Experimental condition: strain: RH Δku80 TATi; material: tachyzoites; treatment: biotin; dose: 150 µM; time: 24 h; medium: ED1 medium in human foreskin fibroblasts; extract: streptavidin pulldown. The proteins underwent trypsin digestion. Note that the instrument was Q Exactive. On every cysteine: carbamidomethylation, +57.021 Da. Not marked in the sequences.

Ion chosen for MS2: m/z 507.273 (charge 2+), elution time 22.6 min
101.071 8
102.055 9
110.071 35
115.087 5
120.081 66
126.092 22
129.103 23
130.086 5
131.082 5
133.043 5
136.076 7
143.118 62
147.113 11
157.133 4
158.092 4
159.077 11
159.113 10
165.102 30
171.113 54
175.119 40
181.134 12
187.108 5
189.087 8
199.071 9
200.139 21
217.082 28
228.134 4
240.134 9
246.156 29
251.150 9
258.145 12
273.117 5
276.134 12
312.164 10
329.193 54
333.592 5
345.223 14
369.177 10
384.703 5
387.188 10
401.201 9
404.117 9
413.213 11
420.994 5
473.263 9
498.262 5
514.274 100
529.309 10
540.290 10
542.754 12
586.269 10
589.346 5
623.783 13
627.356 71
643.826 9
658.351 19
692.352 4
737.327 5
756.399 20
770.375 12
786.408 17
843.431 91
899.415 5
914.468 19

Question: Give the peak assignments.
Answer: 101.071 [imm Q], 102.055 [imm E], 131.082 [int. AS-CO], 143.118 [a2], 158.092 [y1-NH3], 159.077 [int. AS], 171.113 [b2], 175.119 [y1], 189.087 [int. SE-CO], 199.071 [int. SE-H2O], 217.082 [int. SE], 240.134 [b3-H2O], 258.145 [b3], 312.164 [y3-NH3], 329.193 [y3], 369.177 [b4-H2O], 387.188 [b4], 401.201 [int. ASEL], 413.213 [y8-H2O^2], 498.262 [parent-H2O^2], 514.274 [y5], 627.356 [y6], 756.399 [y7], 843.431 [y8], 914.468 [y9]

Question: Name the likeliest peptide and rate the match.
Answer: VASELGQPGR - 99%